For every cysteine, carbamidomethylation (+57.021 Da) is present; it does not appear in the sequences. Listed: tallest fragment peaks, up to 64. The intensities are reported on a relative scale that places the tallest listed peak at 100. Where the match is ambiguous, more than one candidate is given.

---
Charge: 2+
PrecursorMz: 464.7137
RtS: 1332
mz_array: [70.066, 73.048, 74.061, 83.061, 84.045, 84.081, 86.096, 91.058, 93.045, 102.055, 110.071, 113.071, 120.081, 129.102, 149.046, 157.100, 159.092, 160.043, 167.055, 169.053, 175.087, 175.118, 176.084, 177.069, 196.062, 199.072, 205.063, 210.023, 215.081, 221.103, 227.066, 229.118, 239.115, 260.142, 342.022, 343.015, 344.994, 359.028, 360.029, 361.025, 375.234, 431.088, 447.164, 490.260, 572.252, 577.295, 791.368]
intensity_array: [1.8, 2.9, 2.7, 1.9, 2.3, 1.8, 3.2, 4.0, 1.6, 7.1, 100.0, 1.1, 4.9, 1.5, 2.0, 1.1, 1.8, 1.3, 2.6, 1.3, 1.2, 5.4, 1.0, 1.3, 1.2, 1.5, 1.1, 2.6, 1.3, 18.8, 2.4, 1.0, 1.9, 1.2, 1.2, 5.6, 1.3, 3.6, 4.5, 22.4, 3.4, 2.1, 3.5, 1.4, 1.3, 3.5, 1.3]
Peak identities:
| m/z | ion |
|---|---|
| 175.12 | y1 |
| 375.23 | y3 |
| 490.26 | y4 |
| 577.30 | y5 |
| 205.06 | b2 |
| 177.07 | a2 |
| 86.10 | Imm-L/I |
| 120.08 | Imm-F |
Top hit: M[+15.9949]GFSDSIR
P(correct): 85%
Competing matches: none found
PTMs: oxidation on M1
Molecular formula: C38H61N11O14S
Backbone bonds with an ion: 5 of 7
Peptide ends: one end was not made by the enzyme
Order not shown by the fragments: M1-G2, S6-I7

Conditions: Sample source (organism): Mus musculus. Recorded for this sample: strain: C57BL/6J; material: retina; extract: global proteome (no glycan enrichment). Proteins were digested with trypsin. The peptide ions were fragmented by HCD; the mass spectrometer was LTQ Orbitrap Velos.